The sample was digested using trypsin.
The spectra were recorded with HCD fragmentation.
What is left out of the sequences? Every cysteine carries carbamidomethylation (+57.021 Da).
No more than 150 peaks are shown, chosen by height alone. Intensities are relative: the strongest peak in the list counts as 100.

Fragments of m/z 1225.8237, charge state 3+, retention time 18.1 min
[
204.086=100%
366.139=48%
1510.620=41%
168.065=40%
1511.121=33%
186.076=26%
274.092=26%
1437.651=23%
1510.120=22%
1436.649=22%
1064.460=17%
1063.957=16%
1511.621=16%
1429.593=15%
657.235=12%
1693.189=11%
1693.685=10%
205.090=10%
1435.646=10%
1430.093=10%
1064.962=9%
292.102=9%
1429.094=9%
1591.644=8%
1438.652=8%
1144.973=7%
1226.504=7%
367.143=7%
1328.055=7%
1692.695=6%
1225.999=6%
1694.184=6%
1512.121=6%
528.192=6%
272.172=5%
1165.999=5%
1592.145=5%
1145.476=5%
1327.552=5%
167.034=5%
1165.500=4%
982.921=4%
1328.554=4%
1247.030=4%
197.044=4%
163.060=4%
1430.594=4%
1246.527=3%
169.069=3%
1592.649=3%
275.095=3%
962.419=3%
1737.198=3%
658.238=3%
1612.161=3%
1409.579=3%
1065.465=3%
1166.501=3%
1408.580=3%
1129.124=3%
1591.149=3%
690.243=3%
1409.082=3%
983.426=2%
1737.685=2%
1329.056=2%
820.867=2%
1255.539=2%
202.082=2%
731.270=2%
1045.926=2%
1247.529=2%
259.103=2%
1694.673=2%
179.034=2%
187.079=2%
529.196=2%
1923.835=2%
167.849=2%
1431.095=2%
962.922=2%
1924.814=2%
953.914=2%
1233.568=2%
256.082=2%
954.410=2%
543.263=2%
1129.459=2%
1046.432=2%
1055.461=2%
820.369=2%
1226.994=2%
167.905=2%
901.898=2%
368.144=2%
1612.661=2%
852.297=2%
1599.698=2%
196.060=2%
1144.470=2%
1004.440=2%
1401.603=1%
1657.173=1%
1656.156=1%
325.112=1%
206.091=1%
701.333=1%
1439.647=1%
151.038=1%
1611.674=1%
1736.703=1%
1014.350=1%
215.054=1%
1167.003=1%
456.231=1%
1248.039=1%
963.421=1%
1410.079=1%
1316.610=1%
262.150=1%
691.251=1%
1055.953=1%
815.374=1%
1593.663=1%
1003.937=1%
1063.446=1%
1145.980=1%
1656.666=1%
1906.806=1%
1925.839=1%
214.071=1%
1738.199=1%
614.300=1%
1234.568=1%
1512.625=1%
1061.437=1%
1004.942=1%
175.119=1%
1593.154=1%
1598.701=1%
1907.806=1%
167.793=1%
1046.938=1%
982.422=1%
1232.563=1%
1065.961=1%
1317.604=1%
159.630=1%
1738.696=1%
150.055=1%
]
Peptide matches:
  NSGLYTCQAN[+1751.6242]NSASGHSR (probable, 90%)
PTMs: an N-glycan of composition HexNAc4Hex4NeuAc1 on N10
Calculated mass: 3674.4531 Da
Precursor error: -1.1 ppm
Share of listed intensity explained: 50%
Cleavages seen: 9 of 17
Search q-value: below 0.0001
Stretches of unproven order: N1-S2, L4-N10, G15-H16
Ions assigned:
| m/z | ion |
|---|---|
| 175.119 | y1 +R |
| 262.150 | y2 +S |
| 456.231 | y4 +GH |
| 543.263 | y5 +S |
| 614.300 | y6 +A |
| 701.333 | y7 +S |
| 815.374 | y8 +N |
| 202.082 | b2 +NS |
| 259.103 | b3 +G |
| 168.065 | HexNAc-2H2O |
| 186.076 | HexNAc-H2O |
| 204.086 | HexNAc |
| 274.092 | NeuAc-H2O |
| 292.102 | NeuAc |
| 366.139 | HexHexNAc |
| 528.192 | Hex2HexNAc |
| 657.235 | HexHexNAcNeuAc |
| 962.419 | Y0^2 |
| 1063.957 | Y1^2 |
| 1165.500 | Y2^2 |
| 1246.527 | Y3^2 |
| 1327.552 | Y4^2 |
| 1408.580 | Y5^2 |
| 1923.835 | Y0 |
| 169.069 | HexNAc-2H2O iso1 |
| 187.079 | HexNAc-H2O iso1 |
| 205.090 | HexNAc iso1 |
| 206.091 | HexNAc iso2 |
| 275.095 | NeuAc-H2O iso1 |
| 367.143 | HexHexNAc iso1 |
| 368.144 | HexHexNAc iso2 |
| 529.196 | Hex2HexNAc iso1 |
| 658.238 | HexHexNAcNeuAc iso1 |
| 962.922 | Y0^2 iso1 |
| 963.421 | Y0^2 iso2 |
| 1064.460 | Y1^2 iso1 |
| 1064.962 | Y1^2 iso2 |
| 1065.465 | Y1^2 iso3 |
| 1165.999 | Y2^2 iso1 |
| 1166.501 | Y2^2 iso2 |
| 1167.003 | Y2^2 iso3 |
| 1247.030 | Y3^2 iso1 |
| 1247.529 | Y3^2 iso2 |
| 1248.039 | Y3^2 iso3 |
| 1328.055 | Y4^2 iso1 |
| 1328.554 | Y4^2 iso2 |
| 1329.056 | Y4^2 iso3 |
| 1409.082 | Y5^2 iso1 |
| 1409.579 | Y5^2 iso2 |
| 1410.079 | Y5^2 iso3 |